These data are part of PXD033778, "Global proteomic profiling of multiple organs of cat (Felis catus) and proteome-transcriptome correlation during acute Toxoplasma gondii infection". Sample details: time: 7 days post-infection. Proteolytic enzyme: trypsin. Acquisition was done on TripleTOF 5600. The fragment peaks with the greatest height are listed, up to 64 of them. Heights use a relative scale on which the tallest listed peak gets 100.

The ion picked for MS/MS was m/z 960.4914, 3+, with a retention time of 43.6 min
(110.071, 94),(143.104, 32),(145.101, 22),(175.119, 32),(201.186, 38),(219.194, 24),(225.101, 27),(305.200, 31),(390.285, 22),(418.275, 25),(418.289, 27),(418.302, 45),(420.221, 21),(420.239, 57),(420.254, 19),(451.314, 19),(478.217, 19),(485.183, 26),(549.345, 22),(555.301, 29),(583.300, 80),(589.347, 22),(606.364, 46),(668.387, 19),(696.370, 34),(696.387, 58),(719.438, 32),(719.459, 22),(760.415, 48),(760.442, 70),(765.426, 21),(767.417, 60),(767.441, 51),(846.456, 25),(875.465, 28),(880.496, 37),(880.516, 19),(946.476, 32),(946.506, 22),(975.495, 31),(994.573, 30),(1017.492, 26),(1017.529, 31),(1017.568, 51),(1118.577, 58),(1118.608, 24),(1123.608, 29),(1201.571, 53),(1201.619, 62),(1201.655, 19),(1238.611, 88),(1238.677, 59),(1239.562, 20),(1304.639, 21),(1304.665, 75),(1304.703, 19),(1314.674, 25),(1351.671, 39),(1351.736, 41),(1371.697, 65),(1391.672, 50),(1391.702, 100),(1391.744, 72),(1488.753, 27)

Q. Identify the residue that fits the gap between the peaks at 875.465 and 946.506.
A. They sit 71.041 apart, and that matches alanine (A) (residue mass 71.037).

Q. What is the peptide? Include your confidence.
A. [+304.2054]-DYIALNEDLHSWTAADTAAQITR
P(correct): 99%

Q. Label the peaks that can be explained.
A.
110.071 → Imm-H
175.119 → y1
420.239 → b1
555.301 → a2
583.300 → b2
668.387 → a3
696.387 → b3
760.442 → y7
767.417 → b4
875.465 → y8
880.516 → b5
946.506 → y9
1017.529 → y10
1118.577 → y11
1123.608 → b7
1238.611 → b8
1304.665 → y12
1391.702 → y13
1488.753 → b10

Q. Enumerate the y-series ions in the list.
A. y1, y7, y8, y9, y10, y11, y12 and y13.

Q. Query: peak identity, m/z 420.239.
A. m/z 420.239 is identified as b1, representing the first residue (D), charge 1+.

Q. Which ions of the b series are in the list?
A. b1, b2, b3, b4, b5, b7, b8 and b10.

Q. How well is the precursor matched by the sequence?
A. The calculated value is m/z 960.4874, and the resulting error is +4.2 ppm.